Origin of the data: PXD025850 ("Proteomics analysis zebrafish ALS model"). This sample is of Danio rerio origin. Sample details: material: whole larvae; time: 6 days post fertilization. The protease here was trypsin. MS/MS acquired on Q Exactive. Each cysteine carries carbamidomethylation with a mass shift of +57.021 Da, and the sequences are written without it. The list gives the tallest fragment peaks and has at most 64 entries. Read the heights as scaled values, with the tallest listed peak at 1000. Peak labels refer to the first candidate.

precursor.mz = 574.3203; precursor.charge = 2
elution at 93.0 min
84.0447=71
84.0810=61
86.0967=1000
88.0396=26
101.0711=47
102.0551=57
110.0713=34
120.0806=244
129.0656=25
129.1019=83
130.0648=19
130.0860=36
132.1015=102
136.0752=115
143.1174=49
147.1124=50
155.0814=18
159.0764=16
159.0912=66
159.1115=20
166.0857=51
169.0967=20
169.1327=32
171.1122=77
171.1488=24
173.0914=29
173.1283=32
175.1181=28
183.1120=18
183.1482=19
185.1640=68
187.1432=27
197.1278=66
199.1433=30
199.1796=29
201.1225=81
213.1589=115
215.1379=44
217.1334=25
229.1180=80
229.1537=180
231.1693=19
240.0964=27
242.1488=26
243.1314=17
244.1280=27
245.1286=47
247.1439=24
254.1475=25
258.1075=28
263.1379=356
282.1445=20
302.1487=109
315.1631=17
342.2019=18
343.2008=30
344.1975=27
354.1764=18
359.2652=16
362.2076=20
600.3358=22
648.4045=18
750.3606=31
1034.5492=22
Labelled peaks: 147.1124 y1 +K, 359.2652 y3 +LV, 648.4045 y6 +FAA, 1034.5492 y10, 171.1122 b2 +IG, 242.1488 b3 +A, 129.1019 y1-18, 130.0860 y1-17, 229.1537 y2-17, 143.1174 a2, 101.0711 GA-28 internal, 129.0656 GA internal, 185.1640 LV-28 internal, 213.1589 LV internal, 240.0964 GAE-18 internal, 258.1075 GAE internal, 84.0447 imm(E-18), 84.0810 imm(K-17), 86.0967 imm(L/I), 102.0551 imm(E), 120.0806 imm(F)
Assignment: IGAEEFAALVK
Posterior probability: 0.99
Modifications: none; Intensity explained: 55%; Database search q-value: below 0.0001; Taxon: Danio rerio; Stretches of unproven order: F6-A8, L9-V10